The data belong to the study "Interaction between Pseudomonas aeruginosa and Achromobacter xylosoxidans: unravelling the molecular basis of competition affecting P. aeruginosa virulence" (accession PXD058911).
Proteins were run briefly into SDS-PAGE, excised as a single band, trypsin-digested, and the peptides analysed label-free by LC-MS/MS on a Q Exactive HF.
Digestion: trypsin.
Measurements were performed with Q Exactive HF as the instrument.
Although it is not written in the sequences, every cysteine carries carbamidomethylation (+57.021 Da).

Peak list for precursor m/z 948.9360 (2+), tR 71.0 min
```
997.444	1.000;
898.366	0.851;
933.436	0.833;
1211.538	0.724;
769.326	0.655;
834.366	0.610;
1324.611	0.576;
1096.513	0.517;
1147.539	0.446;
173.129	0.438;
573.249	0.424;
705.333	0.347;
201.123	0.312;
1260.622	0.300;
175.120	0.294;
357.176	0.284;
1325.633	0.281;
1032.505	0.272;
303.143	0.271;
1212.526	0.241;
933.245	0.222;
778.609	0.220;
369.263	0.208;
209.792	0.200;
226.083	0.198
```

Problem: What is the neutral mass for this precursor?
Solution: It comes to 1895.857 Da, via (m/z − 1.00728) × 2.

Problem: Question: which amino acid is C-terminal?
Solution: Arginine, i.e. R.

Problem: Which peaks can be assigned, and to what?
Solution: 173.129 is a(2) | 175.120 is y(1) | 201.123 is b(2) | 357.176 is int. LEN | 573.249 is b(5) | 705.333 is y(6)-CH4SO | 769.326 is y(6) | 834.366 is y(7)-CH4SO | 898.366 is y(7) | 933.436 is y(8)-CH4SO | 997.444 is y(8) | 1032.505 is y(9)-CH4SO | 1096.513 is y(9) | 1147.539 is y(10)-CH4SO | 1211.538 is y(10) | 1260.622 is y(11)-CH4SO | 1324.611 is y(11)

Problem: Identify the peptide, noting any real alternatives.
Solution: SLENELDVVEGM(+15.99)QFDR, 99%

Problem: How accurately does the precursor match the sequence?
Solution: With a calculated m/z of 948.9358, the error comes to +0.2 ppm.